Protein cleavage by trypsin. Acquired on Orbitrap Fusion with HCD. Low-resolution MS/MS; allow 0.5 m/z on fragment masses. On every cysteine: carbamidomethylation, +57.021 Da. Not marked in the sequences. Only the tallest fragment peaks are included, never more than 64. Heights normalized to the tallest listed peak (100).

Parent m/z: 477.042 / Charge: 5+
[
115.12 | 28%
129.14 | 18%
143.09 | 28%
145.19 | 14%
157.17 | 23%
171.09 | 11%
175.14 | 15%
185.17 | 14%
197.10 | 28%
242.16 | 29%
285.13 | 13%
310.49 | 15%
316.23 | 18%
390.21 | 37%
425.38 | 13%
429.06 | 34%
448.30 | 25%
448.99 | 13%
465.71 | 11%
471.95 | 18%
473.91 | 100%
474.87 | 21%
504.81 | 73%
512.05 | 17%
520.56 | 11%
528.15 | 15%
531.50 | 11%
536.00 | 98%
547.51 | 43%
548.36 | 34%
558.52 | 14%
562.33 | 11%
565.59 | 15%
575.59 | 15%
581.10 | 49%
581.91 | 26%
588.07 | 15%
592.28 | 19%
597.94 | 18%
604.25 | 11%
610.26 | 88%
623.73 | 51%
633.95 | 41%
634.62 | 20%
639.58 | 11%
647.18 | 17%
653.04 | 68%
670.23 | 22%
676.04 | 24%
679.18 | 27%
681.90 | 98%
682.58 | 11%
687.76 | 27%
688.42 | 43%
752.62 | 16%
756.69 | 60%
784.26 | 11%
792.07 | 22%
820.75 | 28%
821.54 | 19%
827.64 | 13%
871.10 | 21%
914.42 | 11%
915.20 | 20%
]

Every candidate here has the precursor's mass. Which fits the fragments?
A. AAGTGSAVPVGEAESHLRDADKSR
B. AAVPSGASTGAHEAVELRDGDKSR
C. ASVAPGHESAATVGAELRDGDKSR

Chosen: B (AAVPSGASTGAHEAVELRDGDKSR). Ion types: b and y; matched: 4 for A, 24 for B and 10 for C.

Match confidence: secure
Identified fragments:
| m/z | ion |
|---|---|
| 681.90 | y20^3+ |
| 610.26 | y17^3+ |
| 653.04 | y19^3+ |
| 756.69 | y13^2+ |
| 581.10 | y16^3+ |
| 547.51 | y15^3+ |
| 633.95 | y18^3+ |
| 390.21 | y3 |
| 242.16 | b3 |
| 820.75 | y15^2+ |
| 143.09 | b2 |
| 115.12 | a2 |
| 687.76 | y12^2+ |
| 157.17 | y1-H2O |
| 792.07 | y14^2+ |
| 871.10 | y16^2+ |
| 175.14 | y1 |
| 914.42 | y17^2+ |
| 562.33 | y5 |